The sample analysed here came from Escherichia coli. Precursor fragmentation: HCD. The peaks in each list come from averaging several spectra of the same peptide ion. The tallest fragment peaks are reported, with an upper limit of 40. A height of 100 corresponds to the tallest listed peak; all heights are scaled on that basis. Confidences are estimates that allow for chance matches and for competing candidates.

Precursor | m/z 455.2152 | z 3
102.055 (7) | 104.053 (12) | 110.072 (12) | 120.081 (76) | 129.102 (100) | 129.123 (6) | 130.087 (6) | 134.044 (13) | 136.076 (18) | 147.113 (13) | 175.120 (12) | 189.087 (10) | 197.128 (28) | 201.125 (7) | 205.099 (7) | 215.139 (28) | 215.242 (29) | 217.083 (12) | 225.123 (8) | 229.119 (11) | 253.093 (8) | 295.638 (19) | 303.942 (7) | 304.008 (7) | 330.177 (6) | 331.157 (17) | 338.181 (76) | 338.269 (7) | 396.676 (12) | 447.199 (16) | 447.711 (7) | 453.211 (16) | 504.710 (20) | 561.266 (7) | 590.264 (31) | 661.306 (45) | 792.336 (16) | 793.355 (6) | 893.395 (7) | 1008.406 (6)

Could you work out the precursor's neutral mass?
First m/z − 1.00728, then × 3: 1362.624 Da.

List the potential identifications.
1. ELLDTMAHDYR [0.99]

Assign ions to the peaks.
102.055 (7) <a1> | 104.053 (12) <imm(M)> | 110.072 (12) <imm(H)> | 120.081 (76) <n/a> | 129.102 (100) <n/a> | 129.123 (6) <n/a> | 130.087 (6) <n/a> | 134.044 (13) <n/a> | 136.076 (18) <imm(Y)> | 147.113 (13) <n/a> | 175.120 (12) <y1> | 189.087 (10) <internal DT-CO> | 197.128 (28) <n/a> | 201.125 (7) <internal LD-CO> | 205.099 (7) <n/a> | 215.139 (28) <a2> | 215.242 (29) <n/a> | 217.083 (12) <internal DT> | 225.123 (8) <b2-H2O> | 229.119 (11) <internal LD> | 253.093 (8) <internal HD> | 295.638 (19) <y4 2+> | 303.942 (7) <n/a> | 304.008 (7) <n/a> | 330.177 (6) <n/a> | 331.157 (17) <y5 2+> | 338.181 (76) <y2> | 338.269 (7) <n/a> | 396.676 (12) <y6 2+> | 447.199 (16) <y7 2+> | 447.711 (7) <n/a> | 453.211 (16) <y3> | 504.710 (20) <y8 2+> | 561.266 (7) <y9 2+> | 590.264 (31) <y4> | 661.306 (45) <y5> | 792.336 (16) <y6> | 793.355 (6) <n/a> | 893.395 (7) <y7> | 1008.406 (6) <y8>